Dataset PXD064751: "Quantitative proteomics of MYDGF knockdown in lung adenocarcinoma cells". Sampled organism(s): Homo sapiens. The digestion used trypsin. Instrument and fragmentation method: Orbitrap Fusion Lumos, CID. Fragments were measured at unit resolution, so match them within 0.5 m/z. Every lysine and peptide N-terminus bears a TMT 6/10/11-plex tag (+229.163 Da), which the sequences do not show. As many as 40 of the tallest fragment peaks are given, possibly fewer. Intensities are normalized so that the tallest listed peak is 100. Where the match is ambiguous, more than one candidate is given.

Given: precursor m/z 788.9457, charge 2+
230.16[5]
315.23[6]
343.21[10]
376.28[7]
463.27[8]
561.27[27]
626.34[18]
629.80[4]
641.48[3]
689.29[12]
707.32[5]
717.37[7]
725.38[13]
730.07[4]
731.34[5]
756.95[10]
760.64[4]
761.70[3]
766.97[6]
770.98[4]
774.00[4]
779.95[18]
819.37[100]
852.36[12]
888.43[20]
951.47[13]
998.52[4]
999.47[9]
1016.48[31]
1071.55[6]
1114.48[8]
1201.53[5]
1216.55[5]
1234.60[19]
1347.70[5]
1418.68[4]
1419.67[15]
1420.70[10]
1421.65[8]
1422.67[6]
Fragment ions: 1016.48 y6 | 561.27 b2 | 888.43 y5 | 1234.60 y7 | 779.95 prec-H2O²⁺ | 626.34 y3 | 725.38 y4 | 951.47 b5 | 852.36 b4 | 689.29 b3 | 343.21 b1 | 999.47 y6-NH3 | 1114.48 b6 | 463.27 y2 | 376.28 y1 | 315.23 a1 | 1201.53 b7 | 1216.55 y7-H2O | 707.32 y4-H2O | 998.52 y6-H2O
Top hit: IW[Dioxidation]QYVYSK
Match confidence: 0.90
Not ruled out: none close
Elemental formula: C70[13C]8H115N13[15N]2O19
Mass error: +4.2 ppm
Share of listed intensity explained: 54%
Bonds covered: 7 of 7
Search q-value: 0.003
Measured neutral mass: 1575.877 Da
Stretches of unproven order: none